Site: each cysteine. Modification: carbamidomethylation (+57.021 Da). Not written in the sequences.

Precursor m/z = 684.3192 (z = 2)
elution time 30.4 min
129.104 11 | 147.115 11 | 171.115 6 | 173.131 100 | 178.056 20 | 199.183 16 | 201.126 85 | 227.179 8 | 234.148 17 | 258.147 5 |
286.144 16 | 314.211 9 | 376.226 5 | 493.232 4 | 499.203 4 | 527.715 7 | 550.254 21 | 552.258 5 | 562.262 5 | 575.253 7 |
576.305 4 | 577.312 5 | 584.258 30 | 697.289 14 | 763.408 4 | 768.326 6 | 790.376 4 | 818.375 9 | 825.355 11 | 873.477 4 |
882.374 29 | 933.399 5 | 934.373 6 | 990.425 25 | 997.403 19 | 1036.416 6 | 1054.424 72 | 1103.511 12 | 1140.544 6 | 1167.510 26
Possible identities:
  SIIGDGGAM(ox)GGSDSK, 99%
PTMs: oxidation on M9
Calculated monoisotopic mass: 1366.6035 Da
Share of listed intensity explained: 90%
Cleavages seen: 11 of 14
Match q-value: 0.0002
Organism: Carnobacterium maltaromaticum
Order not fixed by the main ion series: S1-I2, G11-D13
Interpreted peaks:
129.104 11 (y1-H2O) | 147.115 11 (y1) | 171.115 6 (internal-IG) | 173.131 100 (a2) | 178.056 20 (?) | 199.183 16 (internal-II-CO) | 201.126 85 (b2) | 227.179 8 (internal-II) | 234.148 17 (y2) | 258.147 5 (?) |
286.144 16 (internal-IGD) | 314.211 9 (b3) | 376.226 5 (?) | 493.232 4 (y5) | 499.203 4 (y11++) | 527.715 7 (y12++) | 550.254 21 (y6) | 552.258 5 (y13-CH4SO++) | 562.262 5 (?) | 575.253 7 (y13-H2O++) |
576.305 4 (?) | 577.312 5 (?) | 584.258 30 (y13++) | 697.289 14 (y7) | 763.408 4 (?) | 768.326 6 (y8) | 790.376 4 (?) | 818.375 9 (b9) | 825.355 11 (y9) | 873.477 4 (?) |
882.374 29 (y10) | 933.399 5 (y11-CH4SO) | 934.373 6 (?) | 990.425 25 (y12-CH4SO) | 997.403 19 (y11) | 1036.416 6 (y12-H2O) | 1054.424 72 (y12) | 1103.511 12 (y13-CH4SO) | 1140.544 6 (?) | 1167.510 26 (y13)

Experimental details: Experimental condition: material: bacterial cells; medium: meat simulation medium; time: exponential growth phase. The enzyme used for digestion was trypsin. Instrument: Q Exactive HF-X (fragmentation by HCD).